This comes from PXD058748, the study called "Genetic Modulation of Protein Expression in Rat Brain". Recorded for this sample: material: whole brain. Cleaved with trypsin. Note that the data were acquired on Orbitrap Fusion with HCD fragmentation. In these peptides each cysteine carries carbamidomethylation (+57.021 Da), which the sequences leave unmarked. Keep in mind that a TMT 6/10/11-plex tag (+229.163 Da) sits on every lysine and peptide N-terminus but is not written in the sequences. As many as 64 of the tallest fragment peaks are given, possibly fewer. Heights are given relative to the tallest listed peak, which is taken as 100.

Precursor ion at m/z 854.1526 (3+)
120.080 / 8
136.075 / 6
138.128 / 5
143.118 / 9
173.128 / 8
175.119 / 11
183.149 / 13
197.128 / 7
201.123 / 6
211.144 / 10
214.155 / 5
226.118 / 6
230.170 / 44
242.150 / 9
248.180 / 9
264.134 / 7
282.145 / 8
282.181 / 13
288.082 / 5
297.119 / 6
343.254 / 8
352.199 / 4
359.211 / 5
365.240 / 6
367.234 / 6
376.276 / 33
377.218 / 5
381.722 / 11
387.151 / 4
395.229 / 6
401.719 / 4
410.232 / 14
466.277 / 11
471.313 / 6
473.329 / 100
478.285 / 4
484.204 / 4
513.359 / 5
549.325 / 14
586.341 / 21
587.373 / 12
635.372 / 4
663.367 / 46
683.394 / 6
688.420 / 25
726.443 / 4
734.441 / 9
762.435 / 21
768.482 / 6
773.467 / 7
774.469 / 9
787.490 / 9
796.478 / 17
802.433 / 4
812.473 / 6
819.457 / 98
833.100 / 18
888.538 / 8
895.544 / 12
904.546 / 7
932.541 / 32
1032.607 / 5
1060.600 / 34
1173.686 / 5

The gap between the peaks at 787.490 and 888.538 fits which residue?
The interval measures 101.048 and matches threonine (T), residue mass 101.048.

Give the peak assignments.
y2 = 473.33 | b6 = 819.46 | b4 = 663.37 | whole tag = 230.17 | b8 = 1060.60 | y1 = 376.28 | b7 = 932.54 | y4 = 688.42 | b5 = 762.44 | b3 = 549.33 | y3 = 587.37 | y5 = 787.49 | a5 = 734.44 | int(IQ) = 242.15 | imm F = 120.08 | int(TV-CO) = 173.13 | y6 = 888.54 | a7 = 904.55 | int(TV) = 201.12 | int(IQ-CO) = 214.16 | a8 = 1032.61 | int(GDD) = 288.08 | b9 = 1173.69 | int(VGDD) = 387.15 | b6-NH3 = 802.43 | b2 = 478.29 | a4 = 635.37

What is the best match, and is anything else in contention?
FTANVGIQIVGDDLTVTNPK (near certain)

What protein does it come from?
Gamma-enolase (Eno2, P07323), residues 307 to 326.

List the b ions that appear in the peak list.
b2, b3, b4, b5, b6, b7, b8 and b9.

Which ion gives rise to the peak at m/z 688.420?
At m/z 688.420 the ion is y4, which denotes the last 4 residues (TNPK), charge 1+.

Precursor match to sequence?
Error +1.8 ppm vs. calculated m/z 854.1511.